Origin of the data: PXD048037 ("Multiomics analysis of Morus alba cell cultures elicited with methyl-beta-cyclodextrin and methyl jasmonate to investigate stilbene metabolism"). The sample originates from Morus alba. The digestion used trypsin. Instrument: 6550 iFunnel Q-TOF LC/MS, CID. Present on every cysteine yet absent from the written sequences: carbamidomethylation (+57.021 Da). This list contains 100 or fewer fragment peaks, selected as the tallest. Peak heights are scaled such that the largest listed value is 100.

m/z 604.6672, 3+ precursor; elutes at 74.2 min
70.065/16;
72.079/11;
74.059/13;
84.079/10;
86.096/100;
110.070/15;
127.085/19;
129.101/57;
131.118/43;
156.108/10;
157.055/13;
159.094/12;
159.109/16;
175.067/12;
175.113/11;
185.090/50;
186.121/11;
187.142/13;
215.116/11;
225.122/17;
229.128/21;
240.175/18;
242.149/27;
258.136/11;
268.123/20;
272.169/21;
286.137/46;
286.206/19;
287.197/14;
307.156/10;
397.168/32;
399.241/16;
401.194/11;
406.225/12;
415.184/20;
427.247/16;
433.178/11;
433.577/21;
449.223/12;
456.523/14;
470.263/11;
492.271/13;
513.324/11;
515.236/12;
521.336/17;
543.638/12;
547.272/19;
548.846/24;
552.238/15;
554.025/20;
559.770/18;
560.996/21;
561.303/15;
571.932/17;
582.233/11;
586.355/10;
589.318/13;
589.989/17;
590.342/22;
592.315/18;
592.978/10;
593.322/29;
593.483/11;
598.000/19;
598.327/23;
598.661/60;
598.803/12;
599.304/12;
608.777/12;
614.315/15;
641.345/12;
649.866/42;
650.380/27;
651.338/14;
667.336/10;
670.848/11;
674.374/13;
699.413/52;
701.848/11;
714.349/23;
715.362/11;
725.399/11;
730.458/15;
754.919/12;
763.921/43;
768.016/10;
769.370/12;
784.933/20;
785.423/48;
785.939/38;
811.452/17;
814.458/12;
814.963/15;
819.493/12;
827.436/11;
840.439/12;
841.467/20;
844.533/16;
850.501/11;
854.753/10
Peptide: (ac)-AATEVSDGPVLSLINKR (prob. 90%)
Calculated mass: 1810.9789 Da
Precursor error: +0.5 ppm
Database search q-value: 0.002
Fragment assignments: 86.096 = immonium L/I, 598.661 = p-H2O³⁺, 699.413 = y13²⁺, 185.090 = b2, 286.137 = b3, 763.921 = y14²⁺, 649.866 = y12²⁺, 397.168 = b4-H2O, 548.846 = y10²⁺, 841.467 = y16-NH3²⁺, 415.184 = b4, 70.065 = immonium P, 730.458 = y6, 814.963 = y15²⁺+i, 74.059 = immonium T, 814.458 = y15²⁺, 754.919 = y14-H2O²⁺, 72.079 = immonium V, 513.324 = y4-NH3